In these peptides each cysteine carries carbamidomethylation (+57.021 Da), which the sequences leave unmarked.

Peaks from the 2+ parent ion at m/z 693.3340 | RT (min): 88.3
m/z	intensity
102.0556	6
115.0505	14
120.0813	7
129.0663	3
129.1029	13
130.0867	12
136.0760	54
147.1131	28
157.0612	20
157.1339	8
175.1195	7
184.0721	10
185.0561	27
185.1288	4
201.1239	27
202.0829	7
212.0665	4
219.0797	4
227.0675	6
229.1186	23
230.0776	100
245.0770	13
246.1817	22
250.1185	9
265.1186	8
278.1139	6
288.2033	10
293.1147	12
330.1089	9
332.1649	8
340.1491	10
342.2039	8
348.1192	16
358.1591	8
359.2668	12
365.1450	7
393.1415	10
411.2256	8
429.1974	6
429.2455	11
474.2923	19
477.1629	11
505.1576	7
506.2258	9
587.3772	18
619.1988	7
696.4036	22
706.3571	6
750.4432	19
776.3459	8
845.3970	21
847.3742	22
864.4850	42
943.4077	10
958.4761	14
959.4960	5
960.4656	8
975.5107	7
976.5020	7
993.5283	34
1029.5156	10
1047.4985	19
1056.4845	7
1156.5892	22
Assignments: y1 (147.1131); y2 (246.1817); y3 (359.2668); y4 (474.2923); y5 (587.3772); y6 (750.4432); y7 (864.4850); y8 (993.5283); y9 (1156.5892); b2 (230.0776); b3 (393.1415); y1-H2O (129.1029); y1-NH3 (130.0867); y8-H2O (975.5107); y8-NH3 (976.5020); b2-H2O (212.0665); b4-NH3 (505.1576); b5-NH3 (619.1988); a2 (202.0829); a3 (365.1450); int ID-CO (201.1239); int ID (229.1186); int NY-CO (250.1185); int YE-CO (265.1186); int NY (278.1139); int YE (293.1147); int IDI (342.2039); int NYID (506.2258); E immonium (102.0556); Y immonium (136.0760)
Call: NN[Deamidated]YENYIDIVK, 70%; alternatively N[Deamidated]NYENYIDIVK, 25%
The fragments leave the site open.
Source protein: Polynucleotide 5'-hydroxyl-kinase NOL9 (NOL9, Q5SY16)
Position in protein: 381-391
Measured neutral mass: 1384.653 Da

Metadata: Sample source (organism): Homo sapiens. Recorded for this sample: treatment: SP1 motif DNA; method: label-free; digestion: trypsin and LysC. The digest was prepared with trypsin. The method of fragmentation was HCD.